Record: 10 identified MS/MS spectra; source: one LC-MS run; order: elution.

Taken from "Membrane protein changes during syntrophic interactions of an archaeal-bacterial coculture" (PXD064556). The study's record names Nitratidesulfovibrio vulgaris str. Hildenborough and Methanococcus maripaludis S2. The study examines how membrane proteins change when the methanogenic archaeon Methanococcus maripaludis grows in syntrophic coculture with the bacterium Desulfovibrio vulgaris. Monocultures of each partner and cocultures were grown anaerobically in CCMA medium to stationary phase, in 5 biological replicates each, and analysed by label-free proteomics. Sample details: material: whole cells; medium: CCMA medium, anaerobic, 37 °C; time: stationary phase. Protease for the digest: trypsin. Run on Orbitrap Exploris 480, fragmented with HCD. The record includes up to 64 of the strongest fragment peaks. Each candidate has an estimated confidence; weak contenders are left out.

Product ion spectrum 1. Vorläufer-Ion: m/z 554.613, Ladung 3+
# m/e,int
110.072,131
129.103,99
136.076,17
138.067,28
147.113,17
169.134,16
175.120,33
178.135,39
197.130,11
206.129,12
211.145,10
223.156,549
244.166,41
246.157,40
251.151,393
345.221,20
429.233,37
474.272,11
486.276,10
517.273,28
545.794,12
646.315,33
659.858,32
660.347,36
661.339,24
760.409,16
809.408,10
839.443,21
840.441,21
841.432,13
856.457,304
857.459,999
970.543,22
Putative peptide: SEKPIVGTGM[+15.9949]EGDVAR - 0.90
PTMs: oxidation on M10
Formula: C68H116N20O26S
Share of listed intensity explained: 5%
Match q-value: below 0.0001
Peaks accounted for: y1+ at 175.120, y2+ at 246.157, y3+ at 345.221, y5+ at 517.273, y6+ at 646.315

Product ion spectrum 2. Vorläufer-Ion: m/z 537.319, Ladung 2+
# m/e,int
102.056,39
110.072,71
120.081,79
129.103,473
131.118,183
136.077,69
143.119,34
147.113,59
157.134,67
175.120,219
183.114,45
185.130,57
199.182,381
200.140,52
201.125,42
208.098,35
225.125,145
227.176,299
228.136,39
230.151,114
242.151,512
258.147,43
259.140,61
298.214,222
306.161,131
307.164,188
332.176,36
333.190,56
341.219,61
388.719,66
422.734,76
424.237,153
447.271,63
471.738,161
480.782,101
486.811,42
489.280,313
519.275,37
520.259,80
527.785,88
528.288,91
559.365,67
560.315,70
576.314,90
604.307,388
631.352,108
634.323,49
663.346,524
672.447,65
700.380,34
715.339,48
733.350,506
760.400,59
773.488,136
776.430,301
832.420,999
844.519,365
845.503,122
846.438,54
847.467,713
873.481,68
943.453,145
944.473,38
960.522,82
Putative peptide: LLAISESGKR - 0.90
PTMs: none
Formula: C46H84N14O15
Share of listed intensity explained: 32%
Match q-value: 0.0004
Peaks accounted for: imm. E at 102.056, y1+ at 175.120, a2+ at 199.182, b2+ at 227.176, b3+ at 298.214, y6++ at 332.176, y7++ at 388.719, y8++ at 424.237, y4+ at 447.271, y9++ at 480.782, y5+ at 576.314, y6+ at 663.346, y7+ at 776.430, y8+ at 847.467
Probable co-eluting peptide: QALEAAATAAR/2 at m/z 536.79, with y5+ at 489.280, y6+ at 560.315, y7+ at 631.352, y8+ at 760.400, y9+ at 873.481

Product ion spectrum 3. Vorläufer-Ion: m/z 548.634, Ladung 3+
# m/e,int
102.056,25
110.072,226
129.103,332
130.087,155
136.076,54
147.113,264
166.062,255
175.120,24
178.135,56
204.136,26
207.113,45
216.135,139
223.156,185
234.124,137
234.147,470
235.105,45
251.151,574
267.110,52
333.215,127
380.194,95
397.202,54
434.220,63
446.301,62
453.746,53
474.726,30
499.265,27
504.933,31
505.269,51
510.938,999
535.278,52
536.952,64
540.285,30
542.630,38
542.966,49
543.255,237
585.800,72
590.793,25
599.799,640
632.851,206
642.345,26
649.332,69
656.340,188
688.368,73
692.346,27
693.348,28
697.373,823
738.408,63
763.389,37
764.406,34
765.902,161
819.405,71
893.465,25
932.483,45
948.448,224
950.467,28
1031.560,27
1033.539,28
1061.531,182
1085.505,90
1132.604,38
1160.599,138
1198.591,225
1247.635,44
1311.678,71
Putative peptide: LHEALRADYEIVSK - 0.99
PTMs: none
Formula: C73H118N20O23
Share of listed intensity explained: 73%
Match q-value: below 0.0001
Peaks accounted for: imm. E at 102.056, imm. H at 110.072, y1-H2O+ at 129.103, y1-NH3+ at 130.087, imm. Y at 136.076, y1+ at 147.113, y2-H2O+ at 216.135, a2+ at 223.156, y2+ at 234.147, b2+ at 251.151, internal HE at 267.110, y3+ at 333.215, b3+ at 380.194, y4+ at 446.301, b8++ at 453.746, internal YEIV at 505.269, y13+++ at 510.938, b9++ at 535.278, parent-H2O+++ at 542.630, parent-H2O+++ isotope at 542.966, b10-H2O++ at 590.793, b10++ at 599.799, y11++ at 632.851, b11++ at 656.340, y12-H2O++ at 688.368, y12++ at 697.373, y6+ at 738.408, y13++ at 765.902, b10+ at 1198.591, b11+ at 1311.678

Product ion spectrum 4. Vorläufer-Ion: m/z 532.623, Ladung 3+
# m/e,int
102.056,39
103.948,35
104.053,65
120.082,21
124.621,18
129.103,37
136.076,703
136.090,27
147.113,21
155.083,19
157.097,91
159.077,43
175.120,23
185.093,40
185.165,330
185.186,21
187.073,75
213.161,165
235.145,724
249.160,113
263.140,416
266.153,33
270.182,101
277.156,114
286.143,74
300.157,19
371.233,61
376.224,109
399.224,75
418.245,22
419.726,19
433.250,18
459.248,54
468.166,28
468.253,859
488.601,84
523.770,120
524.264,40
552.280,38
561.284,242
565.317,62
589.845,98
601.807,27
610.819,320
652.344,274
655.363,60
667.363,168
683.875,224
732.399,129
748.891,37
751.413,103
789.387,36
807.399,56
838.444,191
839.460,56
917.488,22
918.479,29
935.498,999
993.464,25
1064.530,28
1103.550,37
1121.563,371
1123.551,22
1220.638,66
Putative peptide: VYLVGEPSVSFRDK - 0.99
PTMs: none
Formula: C73H114N18O22
Share of listed intensity explained: 86%
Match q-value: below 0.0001
Peaks accounted for: imm. E at 102.056, imm. F at 120.082, y1-H2O+ at 129.103, imm. Y at 136.076, y1+ at 147.113, internal VG at 157.097, internal GE-CO at 159.077, internal PS at 185.093, internal LV-CO at 185.165, internal GE at 187.073, internal LV at 213.161, a2+ at 235.145, internal YL-CO at 249.160, b2+ at 263.140, internal LVG at 270.182, internal YL at 277.156, internal VGE at 286.143, b3+ at 376.224, internal LVGE at 399.224, y3+ at 418.245, y7++ at 419.726, y8-H2O++ at 459.248, y8++ at 468.253, y9-H2O++ at 523.770, y9-NH3++ at 524.264, y10-H2O++ at 552.280, y10++ at 561.284, y4+ at 565.317, y11++ at 610.819, y5+ at 652.344, y12++ at 667.363, y13++ at 748.891, y6+ at 751.413, y7+ at 838.444, y8-H2O+ at 917.488, y8-NH3+ at 918.479, y8+ at 935.498, y10-H2O+ at 1103.550, y10+ at 1121.563, y11+ at 1220.638

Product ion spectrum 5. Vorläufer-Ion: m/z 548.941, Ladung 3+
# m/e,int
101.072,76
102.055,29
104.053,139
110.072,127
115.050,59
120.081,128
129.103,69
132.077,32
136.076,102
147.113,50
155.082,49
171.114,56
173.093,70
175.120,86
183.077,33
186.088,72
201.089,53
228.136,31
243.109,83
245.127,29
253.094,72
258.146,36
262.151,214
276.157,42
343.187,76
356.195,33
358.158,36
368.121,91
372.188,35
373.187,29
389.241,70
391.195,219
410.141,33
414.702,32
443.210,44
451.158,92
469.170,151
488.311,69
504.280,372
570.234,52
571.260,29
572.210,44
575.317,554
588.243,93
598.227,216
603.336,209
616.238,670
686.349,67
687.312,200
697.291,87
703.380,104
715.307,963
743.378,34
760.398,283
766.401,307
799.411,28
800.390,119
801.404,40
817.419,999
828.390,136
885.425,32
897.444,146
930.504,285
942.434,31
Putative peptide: HDDTFVLGGQALESR - 0.99
PTMs: none
Formula: C70H109N21O25
Share of listed intensity explained: 81%
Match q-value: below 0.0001
Peaks accounted for: imm. Q at 101.072, imm. E at 102.055, imm. H at 110.072, internal GG at 115.050, imm. F at 120.081, internal LG at 171.114, y1+ at 175.120, internal GQ at 186.088, internal LGG at 228.136, internal GGQ at 243.109, y2-NH3+ at 245.127, b2+ at 253.094, y2+ at 262.151, y6-H2O++ at 343.187, internal LGGQ at 356.195, b6++ at 358.158, b3+ at 368.121, y7-NH3++ at 372.188, y3-H2O+ at 373.187, y3+ at 391.195, b7++ at 414.702, b8++ at 443.210, b4-H2O+ at 451.158, b4+ at 469.170, y4+ at 504.280, y5+ at 575.317, a5+ at 588.243, b5-H2O+ at 598.227, b5+ at 616.238, y6-NH3+ at 686.349, a6+ at 687.312, b6-H2O+ at 697.291, y6+ at 703.380, b6+ at 715.307, y7-NH3+ at 743.378, y7+ at 760.398, y8-H2O+ at 799.411, y8-NH3+ at 800.390, y8+ at 817.419, b7+ at 828.390, y9+ at 930.504, b9+ at 942.434
Probable co-eluting peptide: EAMYDVLEK/2 at m/z 549.27, with y1+ at 147.113, b2+ at 201.089, y2+ at 276.157, y3+ at 389.241, y4+ at 488.311, y5+ at 603.336, y6+ at 766.401, y7+ at 897.444

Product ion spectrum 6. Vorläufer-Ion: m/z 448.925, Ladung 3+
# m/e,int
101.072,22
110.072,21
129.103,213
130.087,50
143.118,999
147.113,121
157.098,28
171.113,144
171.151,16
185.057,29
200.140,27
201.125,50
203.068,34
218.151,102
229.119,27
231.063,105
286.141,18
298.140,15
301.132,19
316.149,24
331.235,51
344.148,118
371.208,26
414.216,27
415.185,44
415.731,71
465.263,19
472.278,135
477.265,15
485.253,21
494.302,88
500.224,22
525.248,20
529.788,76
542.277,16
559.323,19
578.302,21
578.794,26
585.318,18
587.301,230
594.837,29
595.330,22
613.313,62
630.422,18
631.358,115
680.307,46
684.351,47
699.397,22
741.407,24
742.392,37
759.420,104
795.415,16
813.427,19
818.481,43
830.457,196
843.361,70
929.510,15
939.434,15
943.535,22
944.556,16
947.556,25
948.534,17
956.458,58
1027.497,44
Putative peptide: GVAGLEGMELLKK - 0.90
PTMs: none
Formula: C59H105N15O18S
Share of listed intensity explained: 14%
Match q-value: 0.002
Peaks accounted for: a2+ at 129.103, y1-NH3+ at 130.087, y1+ at 147.113, b2+ at 157.098, a3+ at 200.140, y8-H2O++ at 465.263, y10++ at 559.323, y11++ at 594.837, y5+ at 630.422, y7+ at 818.481, y8-H2O+ at 929.510
Probable co-eluting peptide: GIDDLAQHYLAK/3 at m/z 448.57, with b2+ at 171.113, y2+ at 218.151, b3+ at 286.141, y3+ at 331.235, y4+ at 494.302, y5+ at 631.358, y6+ at 759.420, y7+ at 830.457, y8+ at 943.535

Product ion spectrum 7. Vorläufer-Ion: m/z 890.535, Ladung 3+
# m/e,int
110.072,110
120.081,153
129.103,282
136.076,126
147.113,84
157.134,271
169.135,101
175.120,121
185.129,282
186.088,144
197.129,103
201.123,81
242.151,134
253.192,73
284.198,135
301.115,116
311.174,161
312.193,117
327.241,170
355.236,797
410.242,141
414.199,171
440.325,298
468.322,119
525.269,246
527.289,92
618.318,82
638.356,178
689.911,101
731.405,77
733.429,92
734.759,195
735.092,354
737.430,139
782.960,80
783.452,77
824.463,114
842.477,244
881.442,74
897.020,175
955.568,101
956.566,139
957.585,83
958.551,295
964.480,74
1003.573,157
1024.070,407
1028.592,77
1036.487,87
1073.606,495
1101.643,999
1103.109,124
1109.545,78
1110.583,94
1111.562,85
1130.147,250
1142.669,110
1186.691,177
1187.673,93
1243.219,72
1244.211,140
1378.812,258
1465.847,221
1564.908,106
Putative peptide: AILGLPVNVDIVSPGASHVIKSEILK - 0.90
PTMs: none
Formula: C122H209N31O35
Share of listed intensity explained: 50%
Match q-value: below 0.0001
Peaks accounted for: imm. H at 110.072, y1-H2O+ at 129.103, y1+ at 147.113, a2+ at 157.134, b2+ at 185.129, internal ILG at 284.198, internal PVN at 311.174, a4+ at 327.241, b4+ at 355.236, internal PVNV at 410.242, a5+ at 440.325, b5+ at 468.322, internal PVNVD at 525.269, internal PVNVDI at 638.356, y13++ at 689.911, y14++ at 733.429, y15++ at 782.960, y17++ at 897.020, y19++ at 1003.573, y21++ at 1101.643, y23++ at 1186.691, y24++ at 1243.219, y13+ at 1378.812, y14+ at 1465.847, y15+ at 1564.908
Probable co-eluting peptide: NADLIVMGTTGKTGLDKLLLGSVAER/3 at m/z 891.50, with y1+ at 175.120, b2+ at 186.088, b3+ at 301.115, b4+ at 414.199, b5+ at 527.289, y7+ at 731.405

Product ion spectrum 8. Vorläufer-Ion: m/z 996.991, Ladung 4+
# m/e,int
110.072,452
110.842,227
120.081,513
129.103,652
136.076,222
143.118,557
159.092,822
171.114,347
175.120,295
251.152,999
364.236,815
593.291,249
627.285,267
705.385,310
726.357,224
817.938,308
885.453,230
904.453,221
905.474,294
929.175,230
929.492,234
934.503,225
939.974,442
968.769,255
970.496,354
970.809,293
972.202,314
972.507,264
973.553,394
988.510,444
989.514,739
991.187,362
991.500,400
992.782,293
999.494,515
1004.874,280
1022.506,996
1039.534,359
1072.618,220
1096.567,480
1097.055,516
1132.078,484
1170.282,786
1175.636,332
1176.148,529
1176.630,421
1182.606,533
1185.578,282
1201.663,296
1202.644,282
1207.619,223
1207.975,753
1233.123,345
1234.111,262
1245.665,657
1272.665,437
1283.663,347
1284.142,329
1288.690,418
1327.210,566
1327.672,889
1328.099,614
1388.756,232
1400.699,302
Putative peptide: AVSSKPEWNWFSTTTADVVALQETKADPAQVGEEHR - 0.90
PTMs: none
Formula: C175H266N48O59
Share of listed intensity explained: 35%
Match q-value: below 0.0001
Peaks accounted for: imm. H at 110.072, imm. F at 120.081, a2+ at 143.118, imm. W at 159.092, b2+ at 171.114, y1+ at 175.120, b10++ at 593.291, y5+ at 627.285, y6+ at 726.357, b8+ at 885.453, y16++ at 904.453, y17++ at 939.974, y18++ at 989.514, b9+ at 999.494, y9+ at 1022.506, y20++ at 1096.567, y21++ at 1132.078, y22++ at 1182.606, b10+ at 1185.578, y23++ at 1233.123, y26++ at 1400.699
Probable co-eluting peptide: LHILGEMGKVLEAPRAELSAYAPQHAEVFVNPDIIR/4 at m/z 996.79, with b2+ at 251.152, b3+ at 364.236, y8+ at 973.553, y9+ at 1072.618, y10+ at 1201.663

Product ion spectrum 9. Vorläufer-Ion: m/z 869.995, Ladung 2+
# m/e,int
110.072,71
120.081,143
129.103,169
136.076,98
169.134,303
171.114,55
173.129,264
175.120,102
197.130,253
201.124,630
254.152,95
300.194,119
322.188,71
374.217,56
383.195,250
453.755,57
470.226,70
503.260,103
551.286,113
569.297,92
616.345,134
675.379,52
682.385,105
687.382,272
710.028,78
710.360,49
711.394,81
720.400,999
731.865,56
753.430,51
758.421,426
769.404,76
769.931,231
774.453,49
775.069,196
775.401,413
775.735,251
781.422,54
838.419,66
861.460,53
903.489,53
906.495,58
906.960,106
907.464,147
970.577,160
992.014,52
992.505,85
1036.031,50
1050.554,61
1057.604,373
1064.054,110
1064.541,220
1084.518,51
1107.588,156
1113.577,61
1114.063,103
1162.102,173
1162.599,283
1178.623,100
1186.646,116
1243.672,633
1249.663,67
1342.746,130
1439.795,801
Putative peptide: TVVPVGESVLAALEQAR - 0.99
PTMs: none
Formula: C76H131N21O25
Share of listed intensity explained: 62%
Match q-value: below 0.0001
Peaks accounted for: internal VP-CO at 169.134, a2+ at 173.129, y1+ at 175.120, internal VP at 197.130, b2+ at 201.124, internal PVG at 254.152, b3+ at 300.194, y3+ at 374.217, internal PVGE at 383.195, internal PVGES at 470.226, y4+ at 503.260, internal PVGESV at 569.297, y5+ at 616.345, b7+ at 682.385, y6+ at 687.382, y14-H2O++ at 711.394, y14++ at 720.400, y7+ at 758.421, y15++ at 769.931, y9+ at 970.577, y10+ at 1057.604, y11+ at 1186.646, y12+ at 1243.672, y13+ at 1342.746, y14+ at 1439.795
Probable co-eluting peptide: FTLEAAGFEVVTAATGR/2 at m/z 870.46, with y7+ at 675.379, y8+ at 774.453, y9+ at 903.489, y11+ at 1107.588, y12+ at 1178.623, y13+ at 1249.663

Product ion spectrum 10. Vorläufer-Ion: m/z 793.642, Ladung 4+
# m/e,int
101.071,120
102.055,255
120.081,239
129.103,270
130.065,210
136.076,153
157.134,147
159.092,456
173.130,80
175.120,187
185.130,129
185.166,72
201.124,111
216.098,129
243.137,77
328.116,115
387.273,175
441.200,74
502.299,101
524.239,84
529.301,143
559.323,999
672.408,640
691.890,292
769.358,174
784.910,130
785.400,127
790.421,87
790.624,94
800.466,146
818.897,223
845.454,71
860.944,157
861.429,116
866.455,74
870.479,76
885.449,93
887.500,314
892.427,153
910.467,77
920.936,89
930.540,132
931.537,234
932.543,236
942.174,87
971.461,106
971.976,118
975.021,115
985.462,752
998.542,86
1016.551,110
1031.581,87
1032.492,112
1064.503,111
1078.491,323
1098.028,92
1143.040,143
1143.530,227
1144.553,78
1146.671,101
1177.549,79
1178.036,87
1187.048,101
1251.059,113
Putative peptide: LSGEEVEGRHWQEVFGEWESQLGDVLR - 0.99
PTMs: none
Formula: C140H207N39O46
Share of listed intensity explained: 52%
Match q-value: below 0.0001
Peaks accounted for: imm. Q at 101.071, imm. E at 102.055, imm. F at 120.081, imm. W at 159.092, a2+ at 173.130, y1+ at 175.120, b2+ at 201.124, internal SQ at 216.098, y3+ at 387.273, y4+ at 502.299, y5+ at 559.323, y6+ at 672.408, b13++ at 769.358, y7+ at 800.466, b14++ at 818.897, y8-NH3+ at 870.479, y8+ at 887.500, b15++ at 892.427, b16++ at 920.936, b17++ at 985.462, b18++ at 1078.491